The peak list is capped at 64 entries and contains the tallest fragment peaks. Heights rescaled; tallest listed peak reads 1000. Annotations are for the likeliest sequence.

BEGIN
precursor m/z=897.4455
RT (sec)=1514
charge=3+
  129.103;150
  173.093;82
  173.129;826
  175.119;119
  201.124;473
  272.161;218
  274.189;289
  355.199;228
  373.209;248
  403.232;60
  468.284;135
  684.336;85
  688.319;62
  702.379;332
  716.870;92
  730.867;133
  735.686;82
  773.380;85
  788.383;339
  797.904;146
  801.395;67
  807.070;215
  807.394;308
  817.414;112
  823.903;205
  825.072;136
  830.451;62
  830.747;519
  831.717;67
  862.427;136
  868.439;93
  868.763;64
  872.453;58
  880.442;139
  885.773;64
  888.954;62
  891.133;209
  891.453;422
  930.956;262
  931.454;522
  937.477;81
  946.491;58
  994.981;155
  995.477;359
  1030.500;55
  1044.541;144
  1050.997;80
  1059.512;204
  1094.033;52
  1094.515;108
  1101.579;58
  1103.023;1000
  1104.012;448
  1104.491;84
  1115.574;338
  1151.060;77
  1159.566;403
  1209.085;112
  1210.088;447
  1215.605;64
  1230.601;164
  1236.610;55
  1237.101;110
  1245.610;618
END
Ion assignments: y1 +R 175.12 | y2 +V 274.19 | y3 +E 403.23 | y6 +AVE 702.38 | y7 +D 817.41 | y8 +N 931.45 | y9 +I 1044.54 | y10 +A 1115.57 | y11 +D 1230.60 | y12²⁺ +H 684.34 | y14²⁺ +RA 797.90 | y15²⁺ +E 862.43 | y16²⁺ +H 930.96 | y17²⁺ +E 995.48 | y18²⁺ +Q 1059.51 | y19²⁺ +S 1103.02 | y20²⁺ +L 1159.57 | y21²⁺ +T 1210.09 | y22²⁺ +A 1245.61 | y22³⁺ 830.75 | y23³⁺ +I 868.44 | b2 +SI 201.12 | b3 +A 272.16 | b4 +T 373.21 | b13²⁺ 730.87 | b14²⁺ +D 788.38 | b15²⁺ +A 823.90 | b16²⁺ +I 880.44 | b18²⁺ +ND 994.98 | b19²⁺ +A 1030.50 | b22²⁺ +VEE 1209.09 | y18-NH3²⁺ 1051.00 | y19-NH3²⁺ 1094.52 | y20-NH3²⁺ 1151.06 | y22-H2O²⁺ 1236.61 | y22-NH3²⁺ 1237.10 | b4-H2O 355.20 | b5-H2O 468.28 | a2 173.13 | int AT 173.09
Suggested sequence: SIATLSQEHERAHDAINDAVEEVR (secure, 99%)
Modified residues: none
Elemental formula: C111H180N36O42
Precursor mass error: +3.4 ppm
Share of listed intensity explained: 77%
From protein: Methyl-accepting chemotaxis protein (DVU_1884, Q72AV6)
Neutral mass: 2689.315 Da
Stretches of unproven order: R11-A12, V20-E21

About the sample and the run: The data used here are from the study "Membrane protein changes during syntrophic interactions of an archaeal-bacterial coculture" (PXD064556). Species listed for the study: Nitratidesulfovibrio vulgaris str. Hildenborough and Methanococcus maripaludis S2. Experimental condition: material: whole cells; medium: CCMA medium, anaerobic, 37 °C; time: stationary phase. Proteins were proteolysed with trypsin. Precursors were fragmented using HCD; instrument: Orbitrap Exploris 480.